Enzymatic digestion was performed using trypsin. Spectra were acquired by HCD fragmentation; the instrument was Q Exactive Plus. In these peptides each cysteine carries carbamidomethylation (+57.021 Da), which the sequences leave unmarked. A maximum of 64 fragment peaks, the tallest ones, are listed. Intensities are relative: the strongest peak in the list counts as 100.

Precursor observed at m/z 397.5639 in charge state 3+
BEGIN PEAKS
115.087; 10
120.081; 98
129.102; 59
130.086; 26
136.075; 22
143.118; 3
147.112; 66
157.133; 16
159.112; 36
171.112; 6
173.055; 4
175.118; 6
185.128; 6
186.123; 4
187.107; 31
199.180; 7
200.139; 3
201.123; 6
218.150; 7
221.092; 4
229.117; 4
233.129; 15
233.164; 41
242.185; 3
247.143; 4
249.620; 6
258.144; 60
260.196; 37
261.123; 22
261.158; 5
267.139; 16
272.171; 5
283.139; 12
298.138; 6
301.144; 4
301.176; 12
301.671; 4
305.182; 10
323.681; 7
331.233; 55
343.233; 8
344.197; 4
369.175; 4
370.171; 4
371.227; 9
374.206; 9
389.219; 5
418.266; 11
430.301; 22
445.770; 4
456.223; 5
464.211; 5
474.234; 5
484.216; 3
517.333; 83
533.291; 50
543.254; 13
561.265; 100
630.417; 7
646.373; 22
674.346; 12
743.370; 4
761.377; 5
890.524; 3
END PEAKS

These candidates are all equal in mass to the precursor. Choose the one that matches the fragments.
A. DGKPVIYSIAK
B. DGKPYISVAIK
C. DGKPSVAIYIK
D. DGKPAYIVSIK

Answer: B (DGKPYISVAIK).

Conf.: 99%
Fragment annotation: y1-H2O = 129.102; y1-NH3 = 130.086; imm. Y = 136.075; VA-CO internal = 143.118; y1 = 147.112; AI-CO internal = 157.133; SV-CO internal = 159.112; VA internal = 171.112; b2 = 173.055; AI internal = 185.128; GK internal = 186.123; SV internal = 187.107; IS internal = 201.123; PY-CO internal = 233.129; y2-H2O = 242.185; SVA internal = 258.144; y2 = 260.196; PY internal = 261.123; b3-H2O = 283.139; y3 = 331.233; ISVA internal = 371.227; PYI internal = 374.206; KPY internal = 389.219; y4 = 430.301; y8^2+ = 445.770; y5 = 517.333; b5-H2O = 543.254; b5 = 561.265; y6 = 630.417; b6 = 674.346; b7-H2O = 743.370; b7 = 761.377; y8 = 890.524